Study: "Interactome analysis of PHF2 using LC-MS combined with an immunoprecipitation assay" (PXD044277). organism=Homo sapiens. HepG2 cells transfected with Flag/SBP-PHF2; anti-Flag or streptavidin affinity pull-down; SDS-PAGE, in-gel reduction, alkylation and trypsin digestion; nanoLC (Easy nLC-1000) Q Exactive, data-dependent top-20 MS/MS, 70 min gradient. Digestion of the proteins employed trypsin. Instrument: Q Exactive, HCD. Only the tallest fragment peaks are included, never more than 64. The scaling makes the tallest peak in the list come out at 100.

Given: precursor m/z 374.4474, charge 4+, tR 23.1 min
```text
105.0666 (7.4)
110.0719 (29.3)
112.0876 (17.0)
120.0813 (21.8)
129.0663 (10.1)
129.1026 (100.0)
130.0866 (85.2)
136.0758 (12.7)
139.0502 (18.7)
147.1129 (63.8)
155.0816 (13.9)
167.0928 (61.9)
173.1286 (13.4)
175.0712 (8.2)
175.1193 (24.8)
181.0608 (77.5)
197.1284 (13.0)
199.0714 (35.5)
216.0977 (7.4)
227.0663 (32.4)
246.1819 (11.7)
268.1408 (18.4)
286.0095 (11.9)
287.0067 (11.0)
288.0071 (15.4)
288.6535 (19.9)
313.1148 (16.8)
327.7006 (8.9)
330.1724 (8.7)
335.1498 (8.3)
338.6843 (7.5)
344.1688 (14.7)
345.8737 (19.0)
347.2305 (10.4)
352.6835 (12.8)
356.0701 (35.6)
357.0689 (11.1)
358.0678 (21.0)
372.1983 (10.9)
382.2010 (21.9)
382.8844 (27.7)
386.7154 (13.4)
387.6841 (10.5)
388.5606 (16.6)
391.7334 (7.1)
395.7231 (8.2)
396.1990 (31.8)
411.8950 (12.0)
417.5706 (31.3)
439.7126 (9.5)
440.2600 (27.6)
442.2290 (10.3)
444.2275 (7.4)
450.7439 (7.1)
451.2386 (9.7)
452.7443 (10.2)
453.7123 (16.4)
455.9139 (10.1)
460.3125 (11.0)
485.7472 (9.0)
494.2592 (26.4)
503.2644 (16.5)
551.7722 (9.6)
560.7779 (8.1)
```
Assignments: [(147.1129, "y1 +K"), (246.1819, "y2 +V"), (347.2305, "y3 +T"), (460.3125, "y4 +L"), (327.7006, "y5++ +H[+57.0215]"), (391.7334, "y7++ +GA"), (440.2600, "y8++ +P"), (345.8737, "y9+++ +R"), (388.5606, "y10+++ +Q"), (417.5706, "y11+++ +S"), (455.9139, "y12+++ +D"), (129.1026, "y1-H2O"), (130.0866, "y1-NH3"), (227.0663, "b2-H2O"), (372.1983, "internal-SQR"), (110.0719, "imm(H)"), (112.0876, "imm(R-NH3)")]
Interpretation: EDSQRPGAH[+57.0215]LTVK
Confidence: good, 90%
Alternatives: n/a
Modifications: carbamidomethylation on H9 | Elemental formula: C62H103N21O22 | Explained intensity: 38% | Cleavages seen: 11 of 12 | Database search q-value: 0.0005 | Measured neutral mass: 1493.760 Da